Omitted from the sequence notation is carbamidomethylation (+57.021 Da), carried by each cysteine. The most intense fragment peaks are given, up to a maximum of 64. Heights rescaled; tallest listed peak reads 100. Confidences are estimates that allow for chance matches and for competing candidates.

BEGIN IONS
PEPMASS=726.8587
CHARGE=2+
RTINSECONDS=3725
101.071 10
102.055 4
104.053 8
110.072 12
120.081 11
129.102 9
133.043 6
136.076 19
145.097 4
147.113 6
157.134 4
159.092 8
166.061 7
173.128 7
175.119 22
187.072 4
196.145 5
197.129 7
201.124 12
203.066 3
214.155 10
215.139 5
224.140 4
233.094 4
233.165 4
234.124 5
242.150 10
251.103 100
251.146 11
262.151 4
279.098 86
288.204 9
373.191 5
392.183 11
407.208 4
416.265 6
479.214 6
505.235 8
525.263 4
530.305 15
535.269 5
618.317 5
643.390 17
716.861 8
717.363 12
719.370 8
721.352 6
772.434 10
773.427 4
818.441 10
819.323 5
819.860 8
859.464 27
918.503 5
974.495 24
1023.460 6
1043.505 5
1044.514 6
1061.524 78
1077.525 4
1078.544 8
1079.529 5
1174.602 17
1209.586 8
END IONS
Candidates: {"DYLSDSELNQLR": "99%"}
Chemical formula: C61H97N17O24; Error: +9.4 ppm; Explained intensity: 67%; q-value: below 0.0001; From protein: Protein bassoon (Bsn, O88737); Protein positions: 3019-3030; Order not shown by the fragments: D1-Y2
Peak identities: y1 at 175.119; y2 at 288.204; y3 at 416.265; y4 at 530.305; y5 at 643.390; y6 at 772.434; y7 at 859.464; y8 at 974.495; y9 at 1061.524; y10 at 1174.602; b2 at 279.098; b3 at 392.183; b4 at 479.214; y9-18 at 1043.505; a2 at 251.103; int(LS-28) at 173.128; int(LS) at 201.124; int(SD) at 203.066; int(QL-28) at 214.155; int(QL) at 242.150; Imm-Q at 101.071; Imm-E at 102.055; Imm-Y at 136.076; y9-18 iso1 at 1044.514

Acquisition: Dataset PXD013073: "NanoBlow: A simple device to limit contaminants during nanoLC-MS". The sample under study is from Mus musculus. The peptides result from digestion with trypsin. The instrument was Q Exactive, and the fragmentation method was HCD.